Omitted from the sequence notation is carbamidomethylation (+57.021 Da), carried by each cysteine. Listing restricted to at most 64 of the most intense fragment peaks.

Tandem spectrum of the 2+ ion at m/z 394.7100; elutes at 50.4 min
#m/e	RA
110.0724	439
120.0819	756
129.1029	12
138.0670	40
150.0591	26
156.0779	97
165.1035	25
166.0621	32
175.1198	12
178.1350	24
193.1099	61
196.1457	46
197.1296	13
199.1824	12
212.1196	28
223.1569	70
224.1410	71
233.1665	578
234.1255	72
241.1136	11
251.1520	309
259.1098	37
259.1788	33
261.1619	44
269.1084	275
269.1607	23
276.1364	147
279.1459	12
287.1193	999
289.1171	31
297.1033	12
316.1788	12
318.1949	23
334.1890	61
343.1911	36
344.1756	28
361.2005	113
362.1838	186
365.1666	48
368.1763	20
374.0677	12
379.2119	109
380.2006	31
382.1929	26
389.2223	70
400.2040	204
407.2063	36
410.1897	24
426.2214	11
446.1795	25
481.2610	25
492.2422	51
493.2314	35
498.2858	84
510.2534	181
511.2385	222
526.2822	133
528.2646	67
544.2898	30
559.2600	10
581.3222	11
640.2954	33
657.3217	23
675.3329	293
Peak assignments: {"110.0724": "immonium H", "120.0819": "immonium F", "150.0591": "y1+", "223.1569": "int(LH-CO)", "233.1665": "a2+", "251.1520": "int(LH)", "261.1619": "b2+", "269.1084": "y2-H2O+", "276.1364": "int(FQ)", "287.1193": "y2+", "379.2119": "int(QLH)", "382.1929": "y3-H2O+", "389.2223": "b3+", "400.2040": "y3+", "510.2534": "y4-H2O+", "511.2385": "y4-NH3+", "526.2822": "int(FQLH)", "528.2646": "y4+", "675.3329": "y5+"}
ID: IFQLHM [fairly high]
Mods: none
Molecular formula: C37H57N9O8S
Theoretical neutral mass: 787.4051 Da
Precursor mass error: +0.5 ppm
Share of listed intensity explained: 75%
Order not shown by the fragments: none

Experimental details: The origin of the sample is Homo sapiens. Frag. method: HCD.